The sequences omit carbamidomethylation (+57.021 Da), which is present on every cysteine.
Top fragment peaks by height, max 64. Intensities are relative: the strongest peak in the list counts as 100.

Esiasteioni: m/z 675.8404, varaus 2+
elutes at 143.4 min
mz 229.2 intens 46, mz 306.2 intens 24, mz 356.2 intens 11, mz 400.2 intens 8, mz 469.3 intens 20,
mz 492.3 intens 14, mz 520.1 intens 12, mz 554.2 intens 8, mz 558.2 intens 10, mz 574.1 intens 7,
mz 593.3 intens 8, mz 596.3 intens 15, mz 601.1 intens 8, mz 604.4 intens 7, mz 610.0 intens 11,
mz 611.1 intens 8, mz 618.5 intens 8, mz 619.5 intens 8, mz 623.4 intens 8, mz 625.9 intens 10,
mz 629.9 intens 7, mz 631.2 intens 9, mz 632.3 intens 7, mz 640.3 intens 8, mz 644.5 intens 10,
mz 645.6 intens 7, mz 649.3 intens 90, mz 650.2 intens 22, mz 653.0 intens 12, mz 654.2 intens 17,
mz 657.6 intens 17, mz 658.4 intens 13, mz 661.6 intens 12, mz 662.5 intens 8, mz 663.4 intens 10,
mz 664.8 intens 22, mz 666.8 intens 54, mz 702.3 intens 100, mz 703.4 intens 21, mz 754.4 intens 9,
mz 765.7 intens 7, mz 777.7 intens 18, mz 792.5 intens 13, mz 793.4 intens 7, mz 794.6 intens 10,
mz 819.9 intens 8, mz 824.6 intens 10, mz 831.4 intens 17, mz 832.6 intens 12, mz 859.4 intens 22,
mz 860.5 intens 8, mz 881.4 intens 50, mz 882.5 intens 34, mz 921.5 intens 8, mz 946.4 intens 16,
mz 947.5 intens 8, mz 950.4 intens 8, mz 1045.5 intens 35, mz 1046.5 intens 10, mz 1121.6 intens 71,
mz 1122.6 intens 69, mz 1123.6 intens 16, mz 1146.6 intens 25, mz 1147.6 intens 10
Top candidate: FFPQEPLSVTW
Confidence: 0.99
Other contenders: nothing close
PTMs: none; Precursor mass error: +0.5 ppm; Explained intensity: 40%; Bonds covered: 6 of 10; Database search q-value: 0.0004; Precursor neutral mass: 1349.666 Da; Termini: one end was not made by the enzyme; Order taken from the database: F1-Q4, P6-L7
Peak labels: 306.2 is y2, 492.3 is y4, 631.2 is b5-H2O, 649.3 is b5, 650.2 is b5 13C, 666.8 is p-H2O++, 702.3 is y6, 703.4 is y6 13C, 831.4 is y7, 859.4 is b7, 860.5 is b7 13C, 946.4 is b8, 947.5 is b8 13C, 1045.5 is b9, 1046.5 is b9 13C, 1146.6 is b10, 1147.6 is b10 13C

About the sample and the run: The sample was taken from Homo sapiens. The sample: method: Orbitrap Fusion Lumos, chymotrypsin digest, CID. Digest: chymotrypsin. Peptide fragmentation: CID. Fragment m/z values are accurate only to about 0.5.